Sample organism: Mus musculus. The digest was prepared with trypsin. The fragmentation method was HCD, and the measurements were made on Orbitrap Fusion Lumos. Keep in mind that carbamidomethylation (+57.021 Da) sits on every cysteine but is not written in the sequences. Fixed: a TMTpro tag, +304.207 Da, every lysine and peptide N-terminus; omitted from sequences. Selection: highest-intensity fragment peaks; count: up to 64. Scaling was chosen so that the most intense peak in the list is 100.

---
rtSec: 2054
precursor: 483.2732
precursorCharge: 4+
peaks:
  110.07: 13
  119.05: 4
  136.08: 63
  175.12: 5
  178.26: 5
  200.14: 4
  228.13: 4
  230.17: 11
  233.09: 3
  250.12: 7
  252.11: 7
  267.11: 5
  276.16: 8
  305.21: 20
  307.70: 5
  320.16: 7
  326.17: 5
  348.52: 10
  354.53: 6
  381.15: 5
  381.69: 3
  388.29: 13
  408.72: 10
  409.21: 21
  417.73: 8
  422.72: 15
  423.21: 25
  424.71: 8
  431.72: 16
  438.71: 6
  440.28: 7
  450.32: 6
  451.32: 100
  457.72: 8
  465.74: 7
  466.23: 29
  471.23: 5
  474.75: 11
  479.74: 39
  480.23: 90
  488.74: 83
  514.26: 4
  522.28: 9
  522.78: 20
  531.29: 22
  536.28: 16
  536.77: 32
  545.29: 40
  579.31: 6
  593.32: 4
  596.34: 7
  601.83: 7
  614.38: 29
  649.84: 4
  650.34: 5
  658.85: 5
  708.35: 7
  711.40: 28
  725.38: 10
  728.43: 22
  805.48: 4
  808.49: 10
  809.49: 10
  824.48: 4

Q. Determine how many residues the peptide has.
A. Residues: 10.

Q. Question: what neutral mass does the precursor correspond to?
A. Neutral mass: 1929.064 Da; formula: (m/z − 1.00728) × 4.

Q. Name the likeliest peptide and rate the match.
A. QYEHNIINYK
Estimated confidence: 0.99
Other possibilities: -

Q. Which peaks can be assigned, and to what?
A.
451.32 y1
480.23 b5-NH3(2+)
488.74 b5(2+)
136.08 imm. Y
545.29 b6(2+)
479.74 b5-H2O(2+)
536.77 b6-NH3(2+)
614.38 y2
711.40 y3-NH3
423.21 b4-NH3(2+)
728.43 y3
305.21 cleaved tag
536.28 b6-H2O(2+)
431.72 b4(2+)
422.72 b4-H2O(2+)
110.07 imm. H
725.38 b3
252.11 int. HN
708.35 b3-NH3
601.83 b7(2+)
596.34 b2
579.31 b2-NH3
307.70 y2(2+)
267.11 int. EH
658.85 b8(2+)
650.34 b8-NH3(2+)
381.15 int. EHN
824.48 y4-NH3
593.32 b7-NH3(2+)
228.13 int. NI
200.14 int. NI-CO
649.84 b8-H2O(2+)

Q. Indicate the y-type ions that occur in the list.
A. y1, y2 and y3.

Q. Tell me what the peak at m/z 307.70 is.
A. For m/z 307.70, the assignment is y2(2+): the last 2 residues (YK), charge 2+.

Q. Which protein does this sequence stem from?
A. Alpha-actinin-2 (Actn2, Q9JI91), residues 680 to 689.

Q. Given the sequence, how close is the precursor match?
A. The theoretical m/z is 483.2724, which gives an error of +1.6 ppm.